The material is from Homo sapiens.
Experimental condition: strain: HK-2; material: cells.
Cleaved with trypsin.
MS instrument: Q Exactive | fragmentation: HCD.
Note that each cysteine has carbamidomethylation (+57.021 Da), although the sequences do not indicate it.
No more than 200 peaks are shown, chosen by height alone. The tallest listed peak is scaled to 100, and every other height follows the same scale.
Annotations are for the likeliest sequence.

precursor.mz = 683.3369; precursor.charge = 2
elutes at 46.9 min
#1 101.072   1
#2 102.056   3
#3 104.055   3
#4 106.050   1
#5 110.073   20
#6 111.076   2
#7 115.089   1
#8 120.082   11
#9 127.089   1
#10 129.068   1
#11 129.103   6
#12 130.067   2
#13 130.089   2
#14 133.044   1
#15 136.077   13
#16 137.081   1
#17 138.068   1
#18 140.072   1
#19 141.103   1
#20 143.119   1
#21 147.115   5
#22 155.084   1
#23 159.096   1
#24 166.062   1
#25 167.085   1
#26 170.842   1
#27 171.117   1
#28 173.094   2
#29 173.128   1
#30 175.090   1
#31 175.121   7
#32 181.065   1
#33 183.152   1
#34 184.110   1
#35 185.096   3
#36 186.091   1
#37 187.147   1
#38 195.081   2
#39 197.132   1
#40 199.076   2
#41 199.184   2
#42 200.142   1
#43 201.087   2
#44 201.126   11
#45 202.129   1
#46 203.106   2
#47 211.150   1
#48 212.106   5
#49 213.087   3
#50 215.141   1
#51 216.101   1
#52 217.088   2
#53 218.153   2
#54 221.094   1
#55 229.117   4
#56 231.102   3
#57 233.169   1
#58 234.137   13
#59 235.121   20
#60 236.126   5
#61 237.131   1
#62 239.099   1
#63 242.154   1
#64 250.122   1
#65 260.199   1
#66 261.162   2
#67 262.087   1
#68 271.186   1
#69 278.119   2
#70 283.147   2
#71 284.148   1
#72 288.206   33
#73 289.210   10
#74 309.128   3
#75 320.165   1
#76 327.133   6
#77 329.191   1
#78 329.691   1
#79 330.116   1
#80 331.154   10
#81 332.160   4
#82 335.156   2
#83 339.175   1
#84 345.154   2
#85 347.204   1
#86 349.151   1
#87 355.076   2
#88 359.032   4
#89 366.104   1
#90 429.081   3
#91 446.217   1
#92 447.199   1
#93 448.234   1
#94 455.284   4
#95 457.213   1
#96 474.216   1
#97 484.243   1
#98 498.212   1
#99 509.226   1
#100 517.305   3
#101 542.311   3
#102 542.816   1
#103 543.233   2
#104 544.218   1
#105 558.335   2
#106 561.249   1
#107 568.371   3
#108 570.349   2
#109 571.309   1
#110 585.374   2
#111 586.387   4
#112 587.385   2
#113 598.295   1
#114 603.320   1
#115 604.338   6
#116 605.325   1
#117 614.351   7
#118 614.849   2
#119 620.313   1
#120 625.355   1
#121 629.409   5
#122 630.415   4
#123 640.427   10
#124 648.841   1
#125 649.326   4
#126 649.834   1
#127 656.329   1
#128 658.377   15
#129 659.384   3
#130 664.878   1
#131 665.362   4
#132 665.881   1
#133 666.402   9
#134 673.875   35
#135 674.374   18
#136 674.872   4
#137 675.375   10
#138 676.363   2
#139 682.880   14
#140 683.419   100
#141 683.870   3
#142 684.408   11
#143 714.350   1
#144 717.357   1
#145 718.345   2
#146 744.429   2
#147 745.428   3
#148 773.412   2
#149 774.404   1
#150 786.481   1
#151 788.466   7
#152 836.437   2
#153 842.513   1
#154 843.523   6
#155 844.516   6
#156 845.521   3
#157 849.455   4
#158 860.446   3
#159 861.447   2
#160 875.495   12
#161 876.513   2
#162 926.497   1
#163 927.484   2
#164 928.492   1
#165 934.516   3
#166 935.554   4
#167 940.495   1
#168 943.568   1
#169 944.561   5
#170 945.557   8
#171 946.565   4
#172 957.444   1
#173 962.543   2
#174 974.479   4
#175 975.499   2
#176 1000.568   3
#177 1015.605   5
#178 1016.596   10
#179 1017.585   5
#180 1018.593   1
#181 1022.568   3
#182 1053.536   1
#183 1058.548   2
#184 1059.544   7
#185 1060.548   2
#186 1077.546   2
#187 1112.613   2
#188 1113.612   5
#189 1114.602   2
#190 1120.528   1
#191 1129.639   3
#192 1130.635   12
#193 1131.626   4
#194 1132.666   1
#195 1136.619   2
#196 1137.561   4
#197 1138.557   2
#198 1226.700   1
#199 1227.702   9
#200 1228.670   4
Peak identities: y(1) 175.121; y(2) 335.156; y(3) 448.234; y(5) 658.377; y(6) 773.412; y(7) 860.446; y(8) 974.479; y(9) 1137.561; b(2) 229.117; y(8)-17 957.444; y(9)-17 1120.528; a(2) 201.126; imm(C(cam)) 133.044; imm(Y) 136.077; imm(Y) isotope 137.081; a(2) isotope 202.129; y(5) isotope 659.384; y(7) isotope 861.447; y(9) isotope 1138.557
Proposed sequence: DIYNSDPLICR
Reliability: 0.90
Theoretical neutral mass: 1364.6395 Da; Precursor error: +14.5 ppm; Explained intensity: 10%; Backbone bonds with an ion: 8 of 10; Protein's organism: Homo sapiens; Neutral mass: 1364.659 Da